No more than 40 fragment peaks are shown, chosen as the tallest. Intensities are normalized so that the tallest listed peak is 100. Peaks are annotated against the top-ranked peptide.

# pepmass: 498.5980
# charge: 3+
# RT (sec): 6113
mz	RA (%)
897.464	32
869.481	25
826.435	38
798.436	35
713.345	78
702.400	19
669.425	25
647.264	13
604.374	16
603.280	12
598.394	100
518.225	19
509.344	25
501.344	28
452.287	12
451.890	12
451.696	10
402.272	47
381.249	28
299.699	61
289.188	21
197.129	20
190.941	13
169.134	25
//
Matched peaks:
501.344  y4
598.394  y5 +P
299.699  y5^2
452.287  int PLQL
First choice: AWLM[+15.9949]ASGYPLQLK
Probability: 0.60
Precursor neutral mass: 1492.772 Da

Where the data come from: The sample was taken from Mus musculus. Enzyme: trypsin. Setup: Orbitrap Exploris 480, HCD.